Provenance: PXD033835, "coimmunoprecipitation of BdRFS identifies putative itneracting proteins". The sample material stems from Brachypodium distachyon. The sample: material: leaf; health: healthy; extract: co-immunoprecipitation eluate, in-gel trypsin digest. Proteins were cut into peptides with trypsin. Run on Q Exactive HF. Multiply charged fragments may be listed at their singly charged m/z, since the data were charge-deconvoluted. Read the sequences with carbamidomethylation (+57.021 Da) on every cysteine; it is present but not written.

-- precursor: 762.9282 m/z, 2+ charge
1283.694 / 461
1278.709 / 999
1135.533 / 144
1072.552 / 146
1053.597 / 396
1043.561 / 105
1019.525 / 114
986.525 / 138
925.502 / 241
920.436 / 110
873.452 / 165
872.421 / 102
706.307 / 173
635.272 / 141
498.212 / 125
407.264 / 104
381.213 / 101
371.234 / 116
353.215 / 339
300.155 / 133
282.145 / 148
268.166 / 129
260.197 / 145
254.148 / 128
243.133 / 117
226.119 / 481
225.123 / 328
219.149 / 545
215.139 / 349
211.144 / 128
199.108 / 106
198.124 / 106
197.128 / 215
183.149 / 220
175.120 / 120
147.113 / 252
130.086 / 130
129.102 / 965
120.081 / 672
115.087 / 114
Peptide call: FVPQKFEEIFIK, 99%
Formula: C76H113N15O18; Calculated monoisotopic mass: 1523.8388 Da; Explained intensity: 46%; Observed mass: 1523.842 Da; Order not shown by the fragments: F1-V2, P3-Q4, F6-I9
Peaks accounted for: 147.113 y1+ +K, 260.197 y2+ +I, 407.264 y3+ +F, 925.502 y7+, 1053.597 y8+ +K, 1278.709 y10+ +PQ, 129.102 y1-H2O+, 130.086 y1-NH3+, 219.149 a2+, 120.081 imm. F